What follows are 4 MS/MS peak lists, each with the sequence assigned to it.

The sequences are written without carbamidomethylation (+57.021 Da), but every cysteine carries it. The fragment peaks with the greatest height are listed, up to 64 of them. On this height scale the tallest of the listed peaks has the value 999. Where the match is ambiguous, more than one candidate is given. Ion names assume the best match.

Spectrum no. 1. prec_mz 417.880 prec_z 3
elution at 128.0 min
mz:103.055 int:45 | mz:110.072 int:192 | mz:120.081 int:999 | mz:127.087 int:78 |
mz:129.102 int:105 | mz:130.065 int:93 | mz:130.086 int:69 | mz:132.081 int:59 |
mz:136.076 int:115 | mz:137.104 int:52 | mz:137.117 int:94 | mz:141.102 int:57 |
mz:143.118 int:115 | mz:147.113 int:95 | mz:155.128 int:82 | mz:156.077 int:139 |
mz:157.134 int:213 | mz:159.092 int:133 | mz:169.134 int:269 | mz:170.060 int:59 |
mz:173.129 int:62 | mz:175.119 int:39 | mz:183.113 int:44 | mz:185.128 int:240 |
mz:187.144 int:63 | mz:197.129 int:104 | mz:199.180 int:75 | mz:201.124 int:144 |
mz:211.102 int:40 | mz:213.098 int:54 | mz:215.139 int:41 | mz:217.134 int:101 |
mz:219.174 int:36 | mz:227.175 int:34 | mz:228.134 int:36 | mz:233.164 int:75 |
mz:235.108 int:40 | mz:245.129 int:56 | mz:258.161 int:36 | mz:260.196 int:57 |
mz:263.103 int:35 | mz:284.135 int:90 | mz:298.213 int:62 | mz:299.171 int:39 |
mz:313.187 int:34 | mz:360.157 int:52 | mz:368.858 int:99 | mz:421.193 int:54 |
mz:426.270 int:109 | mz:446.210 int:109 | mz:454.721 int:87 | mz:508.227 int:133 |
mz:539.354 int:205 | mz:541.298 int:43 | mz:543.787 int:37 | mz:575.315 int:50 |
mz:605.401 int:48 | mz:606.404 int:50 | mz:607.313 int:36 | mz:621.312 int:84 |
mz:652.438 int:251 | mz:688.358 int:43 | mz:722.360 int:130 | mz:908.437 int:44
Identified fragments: 110.07 (immonium H) | 120.08 (immonium F) | 156.08 (y1+) | 159.09 (immonium W) | 211.10 (y4++) | 213.10 (y2+) | 217.13 (a2+) | 245.13 (b2+) | 284.14 (y3+) | 368.86 (y10+++) | 421.19 (y4+) | 454.72 (y8++) | 508.23 (y5+) | 621.31 (y6+) | 722.36 (y7+) | 908.44 (y8+)
Putative peptide: FPVWTISHAGH
Est. probability: 99%
Modifications: none
Monoisotopic mass: 1250.6196 Da
Intensity explained: 38%
Cleavages seen: 10 of 10

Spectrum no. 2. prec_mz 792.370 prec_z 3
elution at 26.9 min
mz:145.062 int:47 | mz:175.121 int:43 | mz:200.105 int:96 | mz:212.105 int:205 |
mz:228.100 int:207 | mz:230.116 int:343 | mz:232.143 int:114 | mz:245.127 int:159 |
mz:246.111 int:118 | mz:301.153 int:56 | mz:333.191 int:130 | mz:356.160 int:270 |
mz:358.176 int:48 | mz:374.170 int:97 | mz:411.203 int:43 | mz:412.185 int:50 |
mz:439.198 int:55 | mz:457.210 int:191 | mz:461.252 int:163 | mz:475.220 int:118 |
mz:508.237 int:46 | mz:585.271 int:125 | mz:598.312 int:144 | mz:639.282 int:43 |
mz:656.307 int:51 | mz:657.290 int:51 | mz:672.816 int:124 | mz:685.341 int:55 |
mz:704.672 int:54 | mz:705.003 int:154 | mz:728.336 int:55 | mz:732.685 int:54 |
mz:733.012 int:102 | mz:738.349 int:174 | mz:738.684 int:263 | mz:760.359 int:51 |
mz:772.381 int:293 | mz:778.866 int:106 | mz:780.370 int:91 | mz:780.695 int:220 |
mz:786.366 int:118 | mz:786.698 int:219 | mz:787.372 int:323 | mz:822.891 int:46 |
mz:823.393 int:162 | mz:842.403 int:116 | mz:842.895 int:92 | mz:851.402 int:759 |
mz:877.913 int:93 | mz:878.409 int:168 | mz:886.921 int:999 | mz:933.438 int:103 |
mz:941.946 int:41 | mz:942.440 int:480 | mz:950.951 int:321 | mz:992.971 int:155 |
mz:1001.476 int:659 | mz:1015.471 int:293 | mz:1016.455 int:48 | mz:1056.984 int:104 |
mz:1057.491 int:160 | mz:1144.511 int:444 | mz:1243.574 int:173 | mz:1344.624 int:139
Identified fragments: 145.06 (b2+) | 175.12 (y1+) | 200.11 (internal-QA) | 212.11 (internal-TQ-H2O) | 228.10 (b3-H2O+) | 230.12 (internal-TQ) | 232.14 (y2+) | 246.11 (b3+) | 301.15 (internal-TQA) | 333.19 (y3+) | 356.16 (b4-H2O+) | 358.18 (internal-QTQ) | 374.17 (b4+) | 457.21 (b5-H2O+) | 461.25 (y4+) | 475.22 (b5+) | 508.24 (y9++) | 585.27 (b6-H2O+) | 598.31 (y5+) | 656.31 (b7-H2O+) | 657.29 (b7-NH3+) | 672.82 (y12++) | 685.34 (y6+) | 728.34 (y13-NH3++) | 772.38 (y7+) | 786.37 (precursor-H2O+++) | 786.70 (precursor-NH3+++) | 787.37 (y14++) | 822.89 (y15++) | 842.40 (y16-H2O++) | 842.90 (y16-NH3++) | 851.40 (y16++) | 877.91 (y17-H2O++) | 878.41 (y17-NH3++) | 886.92 (y17++) | 941.95 (y18-H2O++) | 942.44 (y18-NH3++) | 950.95 (y18++) | 992.97 (y19-NH3++) | 1001.48 (y19++) | 1015.47 (y9+) | 1056.98 (y20-NH3++) | 1057.49 (y20-NH3++ iso1) | 1144.51 (y10+) | 1243.57 (y11+) | 1344.62 (y12+)
Putative peptide: SGTQTQAGATQTVEQDSSHQTGR
Est. probability: 99%
Modifications: none
Monoisotopic mass: 2374.0745 Da
Intensity explained: 82%
Cleavages seen: 19 of 22

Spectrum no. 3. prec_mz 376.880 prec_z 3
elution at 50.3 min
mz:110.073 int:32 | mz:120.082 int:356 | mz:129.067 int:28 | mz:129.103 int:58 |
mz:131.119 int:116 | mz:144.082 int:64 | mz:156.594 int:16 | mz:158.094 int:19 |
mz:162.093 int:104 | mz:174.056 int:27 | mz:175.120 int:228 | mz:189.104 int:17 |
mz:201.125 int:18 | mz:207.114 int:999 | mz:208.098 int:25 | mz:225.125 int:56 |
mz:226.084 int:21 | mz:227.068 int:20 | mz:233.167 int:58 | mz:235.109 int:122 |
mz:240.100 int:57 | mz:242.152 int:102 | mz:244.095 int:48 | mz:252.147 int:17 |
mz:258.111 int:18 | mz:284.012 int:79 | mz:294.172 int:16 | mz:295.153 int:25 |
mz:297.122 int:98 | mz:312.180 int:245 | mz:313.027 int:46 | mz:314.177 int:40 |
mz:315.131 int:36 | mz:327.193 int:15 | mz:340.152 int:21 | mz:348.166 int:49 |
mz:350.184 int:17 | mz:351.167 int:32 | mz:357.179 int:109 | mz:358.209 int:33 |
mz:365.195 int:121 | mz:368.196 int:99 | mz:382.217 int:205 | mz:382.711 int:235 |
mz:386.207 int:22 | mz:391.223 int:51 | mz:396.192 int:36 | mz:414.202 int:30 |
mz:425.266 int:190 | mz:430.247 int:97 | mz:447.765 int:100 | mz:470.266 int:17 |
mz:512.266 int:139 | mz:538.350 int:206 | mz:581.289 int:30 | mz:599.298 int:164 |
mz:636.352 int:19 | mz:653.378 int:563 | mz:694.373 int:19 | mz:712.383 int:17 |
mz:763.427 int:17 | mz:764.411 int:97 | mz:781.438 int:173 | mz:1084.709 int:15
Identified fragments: 110.07 (immonium H) | 120.08 (immonium F) | 156.59 (y2++) | 158.09 (y1-NH3+) | 175.12 (y1+) | 207.11 (a2+) | 235.11 (b2+) | 242.15 (internal-LQ) | 244.10 (internal-QD) | 294.17 (y2-H2O+) | 295.15 (y2-NH3+) | 312.18 (y2+) | 327.19 (y5++) | 357.18 (internal-LQD) | 382.22 (y6-H2O++) | 382.71 (y6-NH3++) | 391.22 (y6++) | 425.27 (y3+) | 447.77 (y7++) | 470.27 (internal-LQDL) | 538.35 (y4+) | 636.35 (y5-NH3+) | 653.38 (y5+) | 763.43 (y6-H2O+) | 764.41 (y6-NH3+) | 781.44 (y6+)
Putative peptide: SFLQDLIHR
Est. probability: 99%
Modifications: none
Monoisotopic mass: 1127.6087 Da
Intensity explained: 68%
Cleavages seen: 7 of 8

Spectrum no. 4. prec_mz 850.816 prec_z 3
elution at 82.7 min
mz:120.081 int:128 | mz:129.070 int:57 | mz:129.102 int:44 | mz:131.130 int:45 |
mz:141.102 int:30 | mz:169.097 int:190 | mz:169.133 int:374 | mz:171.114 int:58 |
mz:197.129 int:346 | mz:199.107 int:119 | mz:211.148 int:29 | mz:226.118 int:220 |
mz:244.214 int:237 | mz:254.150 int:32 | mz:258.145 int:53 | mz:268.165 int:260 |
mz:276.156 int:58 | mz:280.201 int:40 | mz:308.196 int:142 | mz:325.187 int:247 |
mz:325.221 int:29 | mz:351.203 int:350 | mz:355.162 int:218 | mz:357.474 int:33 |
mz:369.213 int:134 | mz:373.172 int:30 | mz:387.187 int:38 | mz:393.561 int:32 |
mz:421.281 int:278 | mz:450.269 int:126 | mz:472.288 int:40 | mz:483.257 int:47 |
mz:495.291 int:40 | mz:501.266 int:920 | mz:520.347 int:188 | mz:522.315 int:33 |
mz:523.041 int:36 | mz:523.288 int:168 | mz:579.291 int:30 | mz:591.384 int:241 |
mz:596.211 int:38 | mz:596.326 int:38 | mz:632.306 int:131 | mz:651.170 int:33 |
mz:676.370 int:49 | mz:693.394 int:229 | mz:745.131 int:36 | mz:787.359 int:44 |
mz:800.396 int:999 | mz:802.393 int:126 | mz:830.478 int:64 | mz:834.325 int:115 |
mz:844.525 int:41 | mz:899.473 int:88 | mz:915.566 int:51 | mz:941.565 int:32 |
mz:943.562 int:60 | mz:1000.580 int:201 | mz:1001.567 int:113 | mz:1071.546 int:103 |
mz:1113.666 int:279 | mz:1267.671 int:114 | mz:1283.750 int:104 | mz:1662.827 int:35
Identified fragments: 129.10 (y1-H2O+) | 141.10 (internal-AP-CO) | 169.10 (internal-AP) | 169.13 (internal-PV-CO) | 171.11 (b2+) | 197.13 (internal-PV) | 199.11 (internal-PT) | 226.12 (internal-QP) | 258.15 (y2-H2O+) | 268.17 (b3+) | 276.16 (y2+) | 308.20 (internal-PPI) | 325.19 (internal-PVQ) | 351.20 (b4-H2O+) | 355.16 (internal-PQE) | 369.21 (b4+) | 387.19 (y3-NH3+) | 421.28 (internal-PPII) | 483.26 (y4-H2O+) | 501.27 (y4+) | 520.35 (internal-PPIIV) | 523.29 (internal-PTPVQ) | 591.38 (internal-PPIIVA) | 632.31 (y5+) | 676.37 (b7-NH3+) | 693.39 (b7+) | 800.40 (y7+) | 899.47 (y8+) | 1000.58 (b10+) | 1071.55 (y10+) | 1113.67 (b11+) | 1267.67 (y12+)
Putative peptide: VAPTPVQPPIIVAPVATVPAMPQEK
Est. probability: 99%
Modifications: none
Monoisotopic mass: 2549.4291 Da
Intensity explained: 78%
Cleavages seen: 13 of 24

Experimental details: The sample originates from Homo sapiens. Fragmentation = HCD.